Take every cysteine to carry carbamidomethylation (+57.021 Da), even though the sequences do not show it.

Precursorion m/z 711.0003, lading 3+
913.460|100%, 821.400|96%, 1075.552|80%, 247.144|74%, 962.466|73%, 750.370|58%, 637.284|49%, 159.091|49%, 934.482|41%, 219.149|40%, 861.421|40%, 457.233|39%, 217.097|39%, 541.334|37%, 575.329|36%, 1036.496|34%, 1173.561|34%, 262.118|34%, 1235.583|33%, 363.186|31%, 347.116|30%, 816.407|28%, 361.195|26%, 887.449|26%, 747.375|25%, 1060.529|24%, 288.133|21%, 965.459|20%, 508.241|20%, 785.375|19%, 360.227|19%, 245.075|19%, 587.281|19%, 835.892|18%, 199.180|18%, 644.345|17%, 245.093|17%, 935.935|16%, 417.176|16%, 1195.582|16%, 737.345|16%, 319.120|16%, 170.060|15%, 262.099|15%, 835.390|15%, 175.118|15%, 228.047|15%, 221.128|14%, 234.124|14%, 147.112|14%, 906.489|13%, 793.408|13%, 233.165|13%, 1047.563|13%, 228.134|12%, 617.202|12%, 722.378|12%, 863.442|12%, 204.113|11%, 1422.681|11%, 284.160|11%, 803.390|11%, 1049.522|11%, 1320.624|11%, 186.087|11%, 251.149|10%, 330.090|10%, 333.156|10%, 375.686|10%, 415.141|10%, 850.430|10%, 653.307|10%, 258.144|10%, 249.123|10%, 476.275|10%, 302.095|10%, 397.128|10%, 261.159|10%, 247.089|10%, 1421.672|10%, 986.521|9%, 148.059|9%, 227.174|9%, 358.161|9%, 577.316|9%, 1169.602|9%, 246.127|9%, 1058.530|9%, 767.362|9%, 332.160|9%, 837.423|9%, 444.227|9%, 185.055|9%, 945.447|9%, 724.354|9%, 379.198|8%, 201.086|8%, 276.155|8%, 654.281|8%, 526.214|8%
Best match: FNAETFTFHADICTLSEK (0.99)
Mods: only the fixed ones
Theoretical neutral mass: 2129.9728 Da
Precursor error: +2.9 ppm
Share of listed intensity explained: 17%
Bond coverage: 15 of 17
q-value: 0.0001
Protein match: Albumin (ALB, P02768)
Protein's organism: Homo sapiens
Measured neutral mass: 2129.979 Da
Order not shown by the fragments: F1-N2, T5-F6
Annotation: y1 = 147.112, a2 = 234.124, b2-17 = 245.093, y2-18 = 258.144, b2 = 262.118, y2 = 276.155, b3 = 333.156, y3 = 363.186, y4 = 476.275, y5 = 577.316, y10(2+) = 587.281, y6 = 737.345, y14(2+) = 835.390, y14(2+) isotope = 835.892, y7 = 850.430, y8 = 965.459, y9 = 1036.496, y10 = 1173.561, y11 = 1320.624, y12 = 1421.672, y12 isotope = 1422.681

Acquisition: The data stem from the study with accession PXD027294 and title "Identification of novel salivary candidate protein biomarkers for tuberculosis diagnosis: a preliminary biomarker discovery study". organism=Homo sapiens. Conditions of this sample: material: saliva. Proteins were cut into peptides with trypsin. Setup: Q Exactive, HCD.